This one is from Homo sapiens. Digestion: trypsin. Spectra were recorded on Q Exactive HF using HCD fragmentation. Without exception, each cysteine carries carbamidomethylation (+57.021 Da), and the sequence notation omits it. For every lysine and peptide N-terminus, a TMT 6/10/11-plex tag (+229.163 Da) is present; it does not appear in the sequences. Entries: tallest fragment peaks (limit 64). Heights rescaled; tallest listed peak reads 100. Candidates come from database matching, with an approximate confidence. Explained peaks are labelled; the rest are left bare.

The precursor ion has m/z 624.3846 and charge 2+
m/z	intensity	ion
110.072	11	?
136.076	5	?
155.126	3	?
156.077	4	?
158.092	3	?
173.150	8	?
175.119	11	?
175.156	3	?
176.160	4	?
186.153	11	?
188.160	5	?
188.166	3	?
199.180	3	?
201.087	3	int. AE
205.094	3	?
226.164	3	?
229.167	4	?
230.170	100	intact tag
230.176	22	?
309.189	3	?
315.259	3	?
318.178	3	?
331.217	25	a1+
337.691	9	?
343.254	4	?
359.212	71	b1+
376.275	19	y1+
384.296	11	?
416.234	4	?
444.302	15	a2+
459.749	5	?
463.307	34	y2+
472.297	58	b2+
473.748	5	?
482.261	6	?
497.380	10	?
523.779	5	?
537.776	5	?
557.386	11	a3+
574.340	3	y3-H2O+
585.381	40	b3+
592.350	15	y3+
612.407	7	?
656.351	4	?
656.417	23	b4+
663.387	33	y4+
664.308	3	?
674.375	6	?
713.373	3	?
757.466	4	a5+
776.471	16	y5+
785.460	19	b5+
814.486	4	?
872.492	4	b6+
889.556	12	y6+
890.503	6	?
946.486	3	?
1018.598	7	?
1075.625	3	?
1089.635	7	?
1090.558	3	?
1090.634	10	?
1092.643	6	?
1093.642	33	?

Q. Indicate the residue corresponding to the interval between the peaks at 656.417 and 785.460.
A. The peaks are 129.043 apart, matching glutamate (E) with residue mass 129.043.

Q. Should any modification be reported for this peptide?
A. None.

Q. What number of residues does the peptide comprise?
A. The peptide has 7 residues.

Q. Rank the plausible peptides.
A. ELIAESK
Probability correct: 99%